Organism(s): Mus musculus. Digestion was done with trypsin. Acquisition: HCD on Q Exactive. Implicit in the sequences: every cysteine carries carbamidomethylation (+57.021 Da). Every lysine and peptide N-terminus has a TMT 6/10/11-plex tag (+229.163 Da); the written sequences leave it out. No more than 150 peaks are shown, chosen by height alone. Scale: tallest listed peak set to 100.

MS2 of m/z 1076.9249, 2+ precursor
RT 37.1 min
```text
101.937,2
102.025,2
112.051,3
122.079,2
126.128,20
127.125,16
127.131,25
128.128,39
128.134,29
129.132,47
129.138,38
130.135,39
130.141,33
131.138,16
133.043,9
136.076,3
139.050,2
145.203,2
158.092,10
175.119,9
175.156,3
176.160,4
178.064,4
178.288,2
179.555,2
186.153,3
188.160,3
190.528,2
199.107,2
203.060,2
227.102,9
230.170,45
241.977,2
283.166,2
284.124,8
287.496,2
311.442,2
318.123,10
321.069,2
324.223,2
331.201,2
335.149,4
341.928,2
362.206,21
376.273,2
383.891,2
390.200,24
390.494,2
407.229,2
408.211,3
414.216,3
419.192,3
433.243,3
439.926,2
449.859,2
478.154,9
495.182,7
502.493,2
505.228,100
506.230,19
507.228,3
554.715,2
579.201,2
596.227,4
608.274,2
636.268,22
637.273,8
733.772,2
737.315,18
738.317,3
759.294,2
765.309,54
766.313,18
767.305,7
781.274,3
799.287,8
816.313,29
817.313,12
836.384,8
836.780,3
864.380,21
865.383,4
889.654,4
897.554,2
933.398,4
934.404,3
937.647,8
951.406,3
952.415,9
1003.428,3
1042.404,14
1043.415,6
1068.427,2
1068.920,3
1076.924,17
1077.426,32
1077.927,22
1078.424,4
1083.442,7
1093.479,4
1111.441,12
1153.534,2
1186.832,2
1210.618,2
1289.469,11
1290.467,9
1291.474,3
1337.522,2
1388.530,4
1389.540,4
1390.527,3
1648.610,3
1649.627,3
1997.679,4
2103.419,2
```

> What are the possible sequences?
CDMEVSCPEGYTCCR (high)

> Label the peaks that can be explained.
126.128 is reporter ion; 127.125 is reporter ion; 127.131 is reporter ion; 128.128 is reporter ion; 128.134 is reporter ion; 129.132 is reporter ion; 129.138 is reporter ion; 130.135 is reporter ion; 130.141 is reporter ion; 131.138 is reporter ion; 133.043 is imm C(cam); 136.076 is imm Y; 158.092 is y1-NH3+; 175.119 is y1+; 199.107 is int(PE-CO); 227.102 is int(PE); 230.170 is cleaved tag; 284.124 is int(PEG); 318.123 is y2-NH3+; 321.069 is int(CC); 335.149 is y2+; 362.206 is a1+; 390.200 is b1+; 478.154 is y3-NH3+; 495.182 is y3+; 505.228 is b2+; 506.230 is b2+ 13C; 579.201 is y4-NH3+; 596.227 is y4+; 608.274 is a3+; 636.268 is b3+; 637.273 is b3+ 13C; 737.315 is a4+; 738.317 is a4+ 13C; 759.294 is y5+; 765.309 is b4+; 766.313 is b4+ 13C; 799.287 is y6-NH3+; 816.313 is y6+; 817.313 is y6+ 13C; 836.384 is a5+; 864.380 is b5+; 865.383 is b5+ 13C; 933.398 is b6-H2O+; 934.404 is b6-H2O+ 13C; 951.406 is b6+; 1042.404 is y8+; 1043.415 is y8+ 13C; 1076.924 is prec++; 1077.426 is prec++ 13C; 1077.927 is prec++ 13C2; 1078.424 is prec++ 13C3; 1083.442 is a7+; 1111.441 is b7+; 1289.469 is y10+; 1290.467 is y10+ 13C; 1291.474 is y10+ 13C2; 1337.522 is b9+; 1388.530 is y11+; 1389.540 is y11+ 13C; 1648.610 is y13+; 1649.627 is y13+ 13C

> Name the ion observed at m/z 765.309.
The peak at m/z 765.309 belongs to b4+, i.e. the first 4 residues (CDME), charge 1+.

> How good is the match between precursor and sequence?
Since the calculated m/z is 1076.9250, the error works out to -0.1 ppm.

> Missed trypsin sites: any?
Zero missed sites.